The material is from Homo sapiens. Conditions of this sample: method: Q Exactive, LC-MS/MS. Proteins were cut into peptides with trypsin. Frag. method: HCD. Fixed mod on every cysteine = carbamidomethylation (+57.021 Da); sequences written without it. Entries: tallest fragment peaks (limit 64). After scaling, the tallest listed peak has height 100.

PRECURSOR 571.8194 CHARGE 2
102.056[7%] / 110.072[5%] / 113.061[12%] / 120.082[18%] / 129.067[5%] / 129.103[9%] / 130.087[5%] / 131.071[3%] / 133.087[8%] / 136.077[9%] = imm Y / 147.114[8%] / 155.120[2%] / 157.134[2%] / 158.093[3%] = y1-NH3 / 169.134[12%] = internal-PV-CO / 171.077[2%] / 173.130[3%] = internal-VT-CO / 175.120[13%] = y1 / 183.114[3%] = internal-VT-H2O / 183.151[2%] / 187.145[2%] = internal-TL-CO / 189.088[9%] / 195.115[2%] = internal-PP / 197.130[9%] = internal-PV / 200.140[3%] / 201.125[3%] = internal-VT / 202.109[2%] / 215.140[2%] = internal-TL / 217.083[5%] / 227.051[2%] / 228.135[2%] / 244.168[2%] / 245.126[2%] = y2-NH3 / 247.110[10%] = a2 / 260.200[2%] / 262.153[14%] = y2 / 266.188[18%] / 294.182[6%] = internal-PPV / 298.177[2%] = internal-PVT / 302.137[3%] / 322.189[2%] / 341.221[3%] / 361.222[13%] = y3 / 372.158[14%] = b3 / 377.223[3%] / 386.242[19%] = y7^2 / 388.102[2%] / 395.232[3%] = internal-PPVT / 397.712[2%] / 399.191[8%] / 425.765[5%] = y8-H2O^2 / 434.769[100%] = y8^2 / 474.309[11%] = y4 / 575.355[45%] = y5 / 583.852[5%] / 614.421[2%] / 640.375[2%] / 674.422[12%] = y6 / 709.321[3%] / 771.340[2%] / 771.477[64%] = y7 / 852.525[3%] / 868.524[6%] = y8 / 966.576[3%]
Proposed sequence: [Gln->pyro-Glu]-QYPPVTLVSR
How sure: secure, 99%
Alternatives: -
Modifications: cyclisation to pyroglutamate on the N-terminus
Chemical formula: C53H83N13O15
Calculated mass: 1141.6132 Da
Bond coverage: 8 of 9
Taxon: Homo sapiens
Measured neutral mass: 1141.624 Da